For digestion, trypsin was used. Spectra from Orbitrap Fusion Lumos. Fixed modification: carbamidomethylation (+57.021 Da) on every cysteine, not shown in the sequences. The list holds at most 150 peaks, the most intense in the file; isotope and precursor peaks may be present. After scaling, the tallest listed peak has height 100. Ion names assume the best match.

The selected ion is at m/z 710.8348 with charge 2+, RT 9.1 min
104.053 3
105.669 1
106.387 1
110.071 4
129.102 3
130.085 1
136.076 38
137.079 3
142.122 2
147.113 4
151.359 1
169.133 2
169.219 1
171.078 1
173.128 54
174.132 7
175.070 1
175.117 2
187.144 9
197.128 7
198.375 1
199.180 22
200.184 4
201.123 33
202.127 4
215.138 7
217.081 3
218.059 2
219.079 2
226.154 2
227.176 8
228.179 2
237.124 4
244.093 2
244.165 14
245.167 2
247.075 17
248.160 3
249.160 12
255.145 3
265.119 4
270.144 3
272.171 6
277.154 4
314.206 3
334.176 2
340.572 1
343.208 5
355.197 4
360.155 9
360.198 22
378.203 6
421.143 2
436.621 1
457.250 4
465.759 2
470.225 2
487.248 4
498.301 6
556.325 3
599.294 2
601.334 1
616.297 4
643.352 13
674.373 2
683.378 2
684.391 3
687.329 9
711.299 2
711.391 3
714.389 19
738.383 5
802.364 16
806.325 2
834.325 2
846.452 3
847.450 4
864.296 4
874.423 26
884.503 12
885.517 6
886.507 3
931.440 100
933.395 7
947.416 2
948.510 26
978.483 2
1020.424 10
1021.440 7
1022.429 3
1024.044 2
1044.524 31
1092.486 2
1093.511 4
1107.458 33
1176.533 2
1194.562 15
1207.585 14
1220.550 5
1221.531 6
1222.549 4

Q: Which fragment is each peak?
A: 147.113 = y(1)+ | 244.165 = y(2)+ | 487.248 = y(4)+ | 616.297 = y(5)+ | 687.329 = y(6)+ | 802.364 = y(7)+ | 933.395 = y(8)+ | 1020.424 = y(9)+ | 1107.458 = y(10)+ | 1220.550 = y(11)+ | 201.123 = b(2)+ | 314.206 = b(3)+ | 129.102 = y(1)-H2O+ | 130.085 = y(1)-NH3+ | 226.154 = y(2)-H2O+ | 355.197 = y(3)-H2O+ | 470.225 = y(4)-NH3+ | 173.128 = a(2)+ | 104.053 = immonium M | 174.132 = a(2)+ M+1 | 202.127 = b(2)+ M+1 | 245.167 = y(2)+ M+1

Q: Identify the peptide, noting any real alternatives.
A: SILSSMDAENEPK
P(correct): 99%